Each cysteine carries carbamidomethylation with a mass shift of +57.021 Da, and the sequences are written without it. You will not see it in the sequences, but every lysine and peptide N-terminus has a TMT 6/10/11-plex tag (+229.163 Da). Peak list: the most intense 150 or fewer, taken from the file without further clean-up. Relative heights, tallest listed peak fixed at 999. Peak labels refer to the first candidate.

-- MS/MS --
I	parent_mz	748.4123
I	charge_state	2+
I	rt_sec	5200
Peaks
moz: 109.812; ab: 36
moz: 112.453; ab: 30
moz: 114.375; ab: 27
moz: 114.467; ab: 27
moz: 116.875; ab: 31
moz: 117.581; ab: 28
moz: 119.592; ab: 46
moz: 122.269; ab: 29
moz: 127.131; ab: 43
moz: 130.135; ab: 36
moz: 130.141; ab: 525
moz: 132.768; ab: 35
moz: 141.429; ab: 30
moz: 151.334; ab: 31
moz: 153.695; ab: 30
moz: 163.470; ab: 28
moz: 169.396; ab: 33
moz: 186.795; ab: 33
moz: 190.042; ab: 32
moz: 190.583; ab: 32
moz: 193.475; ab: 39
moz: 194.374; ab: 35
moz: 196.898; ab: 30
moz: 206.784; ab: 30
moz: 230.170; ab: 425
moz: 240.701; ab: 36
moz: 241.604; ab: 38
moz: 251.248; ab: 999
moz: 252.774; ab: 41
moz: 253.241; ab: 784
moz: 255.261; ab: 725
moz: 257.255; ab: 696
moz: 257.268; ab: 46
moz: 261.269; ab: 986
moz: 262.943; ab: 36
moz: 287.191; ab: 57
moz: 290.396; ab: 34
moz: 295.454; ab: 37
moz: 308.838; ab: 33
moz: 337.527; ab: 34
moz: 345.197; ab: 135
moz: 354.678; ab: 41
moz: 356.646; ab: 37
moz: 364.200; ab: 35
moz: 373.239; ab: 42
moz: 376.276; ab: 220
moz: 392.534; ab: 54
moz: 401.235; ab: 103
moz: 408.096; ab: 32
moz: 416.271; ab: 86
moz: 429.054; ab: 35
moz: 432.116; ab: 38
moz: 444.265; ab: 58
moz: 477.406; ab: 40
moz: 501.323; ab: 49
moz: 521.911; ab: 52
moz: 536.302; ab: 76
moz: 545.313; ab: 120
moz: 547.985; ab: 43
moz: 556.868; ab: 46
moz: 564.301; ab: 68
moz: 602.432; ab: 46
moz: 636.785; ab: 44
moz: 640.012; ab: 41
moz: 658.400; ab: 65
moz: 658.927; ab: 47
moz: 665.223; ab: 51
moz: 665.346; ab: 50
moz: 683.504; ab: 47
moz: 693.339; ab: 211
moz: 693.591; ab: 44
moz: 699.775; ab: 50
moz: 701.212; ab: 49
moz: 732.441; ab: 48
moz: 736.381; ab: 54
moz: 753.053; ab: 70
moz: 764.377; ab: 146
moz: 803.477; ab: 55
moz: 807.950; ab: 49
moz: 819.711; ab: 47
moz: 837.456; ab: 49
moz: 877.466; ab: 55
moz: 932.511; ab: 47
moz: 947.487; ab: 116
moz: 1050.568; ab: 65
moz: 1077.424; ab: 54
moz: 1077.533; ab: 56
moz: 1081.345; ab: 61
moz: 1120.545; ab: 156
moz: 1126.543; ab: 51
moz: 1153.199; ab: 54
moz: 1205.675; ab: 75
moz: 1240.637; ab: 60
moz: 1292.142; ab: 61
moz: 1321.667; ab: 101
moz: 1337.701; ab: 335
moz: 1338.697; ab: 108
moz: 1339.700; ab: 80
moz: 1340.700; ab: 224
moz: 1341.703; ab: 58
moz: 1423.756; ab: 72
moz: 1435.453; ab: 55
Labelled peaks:
- 376.276: y1 +K
- 732.441: y4 +LQD
- 803.477: y5 +A
- 932.511: y6 +E
- 287.191: b1 +G
- 401.235: b2 +N
- 564.301: b3 +Y
- 693.339: b4 +E
- 764.377: b5 +A
- 877.466: b6 +L
- 1120.545: b8 +QD
- 373.239: a2
- 536.302: a3
- 665.346: a4
- 736.381: a5
- 230.170: tag ion
- 127.131: reporter ion
- 130.135: reporter ion
- 130.141: reporter ion
Best candidate: GNYEALQDK (confidence 0.90)
Mods: only the fixed ones
Formula: C60[13C]8H108N14[15N]2O21
Calculated mass: 1494.8084 Da
Error: +1.1 ppm
Matched intensity: 22%
Cleavages seen: 7 of 8
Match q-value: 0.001
Protein match: Hepatocyte growth factor-regulated tyrosine kinase substrate (MGAL_10B052644, A0A8B6F6I4)
Organism: Mytilus galloprovincialis
Precursor neutral mass: 1494.810 Da

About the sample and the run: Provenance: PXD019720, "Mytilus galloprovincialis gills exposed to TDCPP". The sample comes from Mytilus galloprovincialis. Sample details: run type: fraction series; material: gills; mixed conditions: control, solvent control (acetone) and TDCPP 10 µg/L at 7 and 28 days; extract: high pH reversed-phase peptide fraction; fraction: fraction 3. The protein sample was treated with trypsin for digestion. MS/MS acquired on LTQ Orbitrap Elite.